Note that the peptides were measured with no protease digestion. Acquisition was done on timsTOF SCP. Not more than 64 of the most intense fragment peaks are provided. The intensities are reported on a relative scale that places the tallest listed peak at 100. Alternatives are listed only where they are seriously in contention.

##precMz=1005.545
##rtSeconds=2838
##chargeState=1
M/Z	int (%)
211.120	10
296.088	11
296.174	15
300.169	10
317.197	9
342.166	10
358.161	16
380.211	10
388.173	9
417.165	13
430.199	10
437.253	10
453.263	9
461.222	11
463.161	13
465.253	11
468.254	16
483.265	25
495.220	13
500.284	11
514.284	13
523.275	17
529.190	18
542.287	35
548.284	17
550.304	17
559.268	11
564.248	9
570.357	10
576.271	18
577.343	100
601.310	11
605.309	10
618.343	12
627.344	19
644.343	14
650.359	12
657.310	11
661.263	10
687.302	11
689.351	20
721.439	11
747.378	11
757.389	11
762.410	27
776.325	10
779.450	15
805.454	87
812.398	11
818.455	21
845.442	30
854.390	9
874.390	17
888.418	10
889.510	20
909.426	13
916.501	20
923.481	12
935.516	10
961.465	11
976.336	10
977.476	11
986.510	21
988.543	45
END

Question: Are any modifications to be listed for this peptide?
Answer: No.

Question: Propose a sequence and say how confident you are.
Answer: {"AEIDLFRAA": "99%"}

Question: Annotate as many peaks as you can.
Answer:
mz,ion
317.197,y3
358.161,internal EID
514.284,a5
542.287,b5
577.343,y5
689.351,b6
805.454,y7
845.442,b7
916.501,b8
988.543,prec-NH3

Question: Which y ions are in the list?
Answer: y3, y5 and y7.

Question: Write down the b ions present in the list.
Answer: b5, b6, b7 and b8.

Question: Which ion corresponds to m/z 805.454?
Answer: The ion y7 gives the peak at m/z 805.454; it corresponds to the last 7 residues (IDLFRAA), charge 1+.

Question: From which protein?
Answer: Kelch-like protein 26 (KLHL26, Q53HC5), residues 222 to 230.